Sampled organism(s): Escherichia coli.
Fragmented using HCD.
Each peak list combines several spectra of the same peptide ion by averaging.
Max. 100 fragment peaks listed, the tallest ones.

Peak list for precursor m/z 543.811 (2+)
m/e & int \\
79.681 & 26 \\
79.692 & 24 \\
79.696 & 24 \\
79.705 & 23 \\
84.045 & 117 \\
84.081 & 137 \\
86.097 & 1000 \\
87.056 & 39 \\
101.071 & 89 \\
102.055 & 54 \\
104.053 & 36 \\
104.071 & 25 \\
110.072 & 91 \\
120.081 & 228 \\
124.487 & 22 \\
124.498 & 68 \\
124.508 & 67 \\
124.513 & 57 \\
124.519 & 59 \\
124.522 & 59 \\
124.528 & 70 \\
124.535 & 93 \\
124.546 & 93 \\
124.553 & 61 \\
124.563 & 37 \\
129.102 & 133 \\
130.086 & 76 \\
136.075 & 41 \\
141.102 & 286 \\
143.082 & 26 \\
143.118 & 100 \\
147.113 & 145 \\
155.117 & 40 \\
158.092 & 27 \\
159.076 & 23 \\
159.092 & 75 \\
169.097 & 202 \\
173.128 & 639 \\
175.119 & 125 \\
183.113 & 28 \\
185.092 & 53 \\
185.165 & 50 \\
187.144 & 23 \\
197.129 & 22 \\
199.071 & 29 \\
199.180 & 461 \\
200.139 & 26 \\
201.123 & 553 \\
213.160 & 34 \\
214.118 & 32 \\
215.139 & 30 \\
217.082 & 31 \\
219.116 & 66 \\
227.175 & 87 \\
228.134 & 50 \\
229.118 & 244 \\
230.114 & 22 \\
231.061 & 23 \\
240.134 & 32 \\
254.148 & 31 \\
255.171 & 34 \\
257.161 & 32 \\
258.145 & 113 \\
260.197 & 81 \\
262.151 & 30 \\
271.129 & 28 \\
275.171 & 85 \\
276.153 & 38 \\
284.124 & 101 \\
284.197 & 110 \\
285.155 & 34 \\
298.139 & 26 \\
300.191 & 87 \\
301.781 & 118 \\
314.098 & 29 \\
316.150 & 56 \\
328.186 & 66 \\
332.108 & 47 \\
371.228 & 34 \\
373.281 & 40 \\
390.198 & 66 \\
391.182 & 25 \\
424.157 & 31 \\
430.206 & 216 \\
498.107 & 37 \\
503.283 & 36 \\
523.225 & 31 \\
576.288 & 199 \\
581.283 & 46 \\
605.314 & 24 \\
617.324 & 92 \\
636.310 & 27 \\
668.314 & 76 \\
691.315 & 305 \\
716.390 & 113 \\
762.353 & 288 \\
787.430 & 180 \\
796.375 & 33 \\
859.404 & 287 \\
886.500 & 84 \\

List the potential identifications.
- SLVAVNLDQK, firm, 99%

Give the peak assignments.
86.097 imm. L/I; 173.128 a2; 201.123 b2; 787.430 y7; 147.113 y1; 84.081 imm. K-NH3; 129.102 y1-H2O; 84.045 imm. Q-NH3; 258.145 y2-NH3; 716.390 y6; 284.197 int. LVA; 617.324 y5; 101.071 imm. Q; 300.191 b3; 275.171 y2; 886.500 y8; 130.086 y1-NH3; 390.198 y3; 87.056 imm. N; 503.283 y4; 285.155 int. AVN; 371.228 b4; 257.161 y2-H2O; 183.113 b2-H2O

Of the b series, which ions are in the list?
b2, b3 and b4.

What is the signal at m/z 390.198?
m/z 390.198 is y3: the last 3 residues (DQK), charge 1+.

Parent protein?
tRNA-cytidine(32) 2-sulfurtransferase (ttcA, P76055), residues 71 to 80.